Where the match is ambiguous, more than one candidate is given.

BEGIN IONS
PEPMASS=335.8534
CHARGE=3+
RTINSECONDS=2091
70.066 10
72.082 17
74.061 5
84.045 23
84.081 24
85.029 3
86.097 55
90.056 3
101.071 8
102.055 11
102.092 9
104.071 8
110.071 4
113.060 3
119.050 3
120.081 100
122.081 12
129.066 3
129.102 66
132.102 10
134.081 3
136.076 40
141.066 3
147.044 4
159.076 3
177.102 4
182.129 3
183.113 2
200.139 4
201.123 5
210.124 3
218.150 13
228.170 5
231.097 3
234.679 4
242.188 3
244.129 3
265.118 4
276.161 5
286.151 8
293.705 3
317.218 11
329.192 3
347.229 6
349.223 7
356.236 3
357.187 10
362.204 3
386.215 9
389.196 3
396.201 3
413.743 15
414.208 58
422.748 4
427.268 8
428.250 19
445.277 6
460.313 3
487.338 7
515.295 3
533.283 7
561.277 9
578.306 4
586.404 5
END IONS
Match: REAGFQVKA - very high
Mods: none
Calculated monoisotopic mass: 1004.5403 Da
Bonds covered: 7 of 8
From protein: Fc receptor-like A (FCRLA, Q7L513)
Residues: 56-64
Annotated peaks: 90.056 [y1], 218.150 [y2], 317.218 [y3], 445.277 [y4], 286.151 [b2], 357.187 [b3], 414.208 [b4], 561.277 [b5], 200.139 [y2-H2O], 201.123 [y2-NH3], 427.268 [y4-H2O], 428.250 [y4-NH3], 396.201 [b4-H2O], 329.192 [a3], 386.215 [a4], 533.283 [a5], 72.082 [imm V], 84.045 [imm E-H2O], 84.081 [imm K-NH3], 101.071 [imm Q], 102.055 [imm E], 120.081 [imm F]

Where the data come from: Source organism: Homo sapiens. Conditions of this sample: strain: HMy2.C1R transfected with HLA-B*40:02; material: B lymphoblastoid cells; extract: HLA class I-bound peptides (W6/32 immunoaffinity, acid elution). The peptides were measured without protease digestion. The mass spectrometer used was Q Exactive, with HCD as the fragmentation method.